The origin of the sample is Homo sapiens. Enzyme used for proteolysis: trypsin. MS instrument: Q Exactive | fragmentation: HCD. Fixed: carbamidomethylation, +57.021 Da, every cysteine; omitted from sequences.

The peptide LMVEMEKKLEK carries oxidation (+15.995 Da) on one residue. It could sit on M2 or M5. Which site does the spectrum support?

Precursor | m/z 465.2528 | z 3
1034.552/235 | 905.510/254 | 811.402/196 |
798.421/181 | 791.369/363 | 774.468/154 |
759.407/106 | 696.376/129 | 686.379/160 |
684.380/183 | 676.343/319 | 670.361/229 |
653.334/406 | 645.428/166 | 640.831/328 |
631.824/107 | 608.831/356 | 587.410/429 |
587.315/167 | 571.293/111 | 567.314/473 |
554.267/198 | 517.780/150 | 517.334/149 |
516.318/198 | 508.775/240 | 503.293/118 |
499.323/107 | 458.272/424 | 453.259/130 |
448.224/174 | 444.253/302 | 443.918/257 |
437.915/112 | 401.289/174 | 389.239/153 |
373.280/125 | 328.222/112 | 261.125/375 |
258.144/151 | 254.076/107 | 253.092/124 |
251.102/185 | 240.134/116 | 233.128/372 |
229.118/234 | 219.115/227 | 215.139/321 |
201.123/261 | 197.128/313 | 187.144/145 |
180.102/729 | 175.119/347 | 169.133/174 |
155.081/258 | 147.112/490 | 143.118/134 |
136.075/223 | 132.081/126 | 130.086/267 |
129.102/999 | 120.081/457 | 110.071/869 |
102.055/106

The ion evidence from b2 at 261.125, y9^2 at 567.314 and y7 at 905.510 matches a modified M2 and not a modification on M5. M2 is the modified position, so the peptide reads LM[Oxidation]VEMEKKLEK.

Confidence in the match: 99%
Explained peaks: 102.055 (imm(E)); 129.102 (y1-H2O); 130.086 (y1-NH3); 147.112 (y1); 197.128 (b2-CH4SO); 233.128 (a2); 258.144 (y2-H2O); 261.125 (b2); 389.239 (y3); 443.918 (parent-CH4SO^3); 444.253 (y7-H2O^2); 453.259 (y7^2); 499.323 (y4-H2O); 508.775 (y8-H2O^2); 517.334 (y4); 517.780 (y8^2); 567.314 (y9^2); 608.831 (y10-CH4SO^2); 631.824 (y10-H2O^2); 640.831 (y10^2); 645.428 (y5); 774.468 (y6); 905.510 (y7); 1034.552 (y8)